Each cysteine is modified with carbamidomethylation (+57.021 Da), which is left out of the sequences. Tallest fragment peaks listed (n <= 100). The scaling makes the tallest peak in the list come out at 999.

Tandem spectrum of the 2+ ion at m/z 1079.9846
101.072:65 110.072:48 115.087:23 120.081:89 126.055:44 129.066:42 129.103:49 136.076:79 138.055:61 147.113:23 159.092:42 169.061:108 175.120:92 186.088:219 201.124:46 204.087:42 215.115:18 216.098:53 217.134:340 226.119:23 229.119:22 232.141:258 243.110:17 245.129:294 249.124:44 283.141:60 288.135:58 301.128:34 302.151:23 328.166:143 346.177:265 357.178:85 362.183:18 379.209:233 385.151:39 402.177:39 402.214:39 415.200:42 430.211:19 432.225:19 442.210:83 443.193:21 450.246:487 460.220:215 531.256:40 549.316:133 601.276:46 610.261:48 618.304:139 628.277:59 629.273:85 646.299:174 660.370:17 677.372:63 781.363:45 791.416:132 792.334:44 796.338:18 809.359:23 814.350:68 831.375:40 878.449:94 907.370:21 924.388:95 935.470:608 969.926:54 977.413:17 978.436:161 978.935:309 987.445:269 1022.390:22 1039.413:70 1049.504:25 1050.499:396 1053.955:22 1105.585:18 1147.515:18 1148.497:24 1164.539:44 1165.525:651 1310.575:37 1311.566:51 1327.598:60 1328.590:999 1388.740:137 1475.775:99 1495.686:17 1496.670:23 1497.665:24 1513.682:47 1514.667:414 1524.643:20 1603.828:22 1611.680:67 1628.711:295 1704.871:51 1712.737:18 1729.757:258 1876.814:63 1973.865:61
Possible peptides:
1. GQPFTNWYDN(+0.98)GSNQVAFGR [0.99]
PTMs: deamidation on N10; Formula: C96H131N27O31; Calculated monoisotopic mass: 2157.9504 Da; Explained intensity: 81%; Bond coverage: 17 of 18; Observed mass: 2157.955 Da; Stretches of unproven order: G1-Q2
Peak annotations:
175.12 → y1
232.14 → y2
379.21 → y3
450.25 → y4
549.32 → y5
677.37 → y6
791.42 → y7
878.45 → y8
935.47 → y9
1050.50 → y10
1165.53 → y11
1328.59 → y12
1514.67 → y13
1628.71 → y14
1729.76 → y15
1876.81 → y16
1973.87 → y17
987.45 → y17²⁺
186.09 → b2
283.14 → b3
430.21 → b4
531.26 → b5
831.38 → b7
215.12 → y2-NH3
362.18 → y3-NH3
1147.52 → y11-H2O
1148.50 → y11-NH3
1310.58 → y12-H2O
1311.57 → y12-NH3
1496.67 → y13-H2O
1611.68 → y14-NH3
1712.74 → y15-NH3
978.44 → y17-H2O²⁺
978.94 → y17-NH3²⁺
169.06 → b2-NH3
628.28 → b6-NH3
814.35 → b7-NH3
977.41 → b8-NH3
402.21 → a4
216.10 → TN internal
217.13 → PF-CO internal
226.12 → QP internal
243.11 → NQ internal
245.13 → PF internal
249.12 → FT internal
301.13 → NW internal
328.17 → PFT-H2O internal
346.18 → PFT internal
402.18 → TNW internal
460.22 → PFTN internal
646.30 → PFTNW internal
809.36 → PFTNWY internal
101.07 → imm Q
120.08 → imm F
136.08 → imm Y
159.09 → imm W
1497.67 → y13-H2O+i

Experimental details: Sample organism: Homo sapiens. Experimental condition: material: stimulated saliva; extract: LysC and trypsin digest; method: nano-LC C18 reversed phase, Q Exactive HF, top12 DDA HCD. Acquired with HCD fragmentation.